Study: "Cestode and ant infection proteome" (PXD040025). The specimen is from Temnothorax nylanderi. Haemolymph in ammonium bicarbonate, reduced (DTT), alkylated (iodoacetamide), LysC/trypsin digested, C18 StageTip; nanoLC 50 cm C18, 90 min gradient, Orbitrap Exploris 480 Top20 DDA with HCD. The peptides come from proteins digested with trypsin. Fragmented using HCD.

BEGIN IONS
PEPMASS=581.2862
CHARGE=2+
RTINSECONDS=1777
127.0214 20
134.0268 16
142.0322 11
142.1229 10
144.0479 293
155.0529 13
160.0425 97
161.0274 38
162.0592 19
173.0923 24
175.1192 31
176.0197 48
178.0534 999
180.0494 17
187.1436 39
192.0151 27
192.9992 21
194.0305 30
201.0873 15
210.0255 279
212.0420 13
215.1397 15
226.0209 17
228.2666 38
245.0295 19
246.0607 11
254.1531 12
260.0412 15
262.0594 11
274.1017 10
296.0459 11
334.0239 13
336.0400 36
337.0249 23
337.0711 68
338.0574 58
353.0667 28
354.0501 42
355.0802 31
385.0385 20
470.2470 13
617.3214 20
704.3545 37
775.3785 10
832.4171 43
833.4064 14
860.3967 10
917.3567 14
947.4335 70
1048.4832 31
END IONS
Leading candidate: ITDGASFTGHR
Confidence: very likely, 90%
PTMs: none; Molecular formula: C49H76N16O17; Calculated mass: 1160.5574 Da; Measured neutral mass: 1160.558 Da; Order not shown by the fragments: T8-H10
Fragment ions: y1 (175.12); a2 (187.14); b2 (215.14); y4 (470.25); y5 (617.32); y6 (704.35); y7 (775.38); y8 (832.42); y9 (947.43); y10 (1048.48)